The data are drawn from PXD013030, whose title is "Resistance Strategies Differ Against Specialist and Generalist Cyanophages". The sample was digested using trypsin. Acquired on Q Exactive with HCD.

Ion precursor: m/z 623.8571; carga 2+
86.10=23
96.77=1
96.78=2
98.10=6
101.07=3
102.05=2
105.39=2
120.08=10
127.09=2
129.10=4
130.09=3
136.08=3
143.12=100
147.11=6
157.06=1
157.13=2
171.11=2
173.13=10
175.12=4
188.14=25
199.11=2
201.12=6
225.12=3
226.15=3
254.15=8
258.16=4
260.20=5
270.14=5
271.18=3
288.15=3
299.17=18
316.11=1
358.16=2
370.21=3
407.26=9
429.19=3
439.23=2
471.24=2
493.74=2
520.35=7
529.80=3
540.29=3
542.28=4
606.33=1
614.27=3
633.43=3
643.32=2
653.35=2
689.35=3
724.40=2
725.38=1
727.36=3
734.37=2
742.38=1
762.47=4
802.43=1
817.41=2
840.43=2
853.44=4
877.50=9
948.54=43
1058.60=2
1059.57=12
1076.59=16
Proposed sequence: (+57.02)-IQADEILFLK (confidence 85%)
Modifications: carbamidomethylation on the N-terminus
Molecular formula: C58H95N13O17
Precursor error: +2.2 ppm
Matched intensity: 70%
Measured neutral mass: 1245.700 Da
Order taken from the database: none
Identified fragments:
a1+ 143.12
y8+ 948.54
immonium L/I 86.10
b2+ 299.17
y9+ 1076.59
y9-NH3+ 1059.57
immonium F 120.08
y7+ 877.50
y3+ 407.26
y4+ 520.35
y1+ 147.11
y2+ 260.20
y6+ 762.47
y1-H2O+ 129.10
b3+ 370.21
b6+ 727.36
y9-H2O++ 529.80
a2+ 271.18
y5+ 633.43
b5+ 614.27
int. ADEI 429.19
immonium Q 101.07
y1-NH3+ 130.09
immonium E 102.05
b1+ 171.11
int. DEI 358.16
int. DEIL 471.24
int. ADE 316.11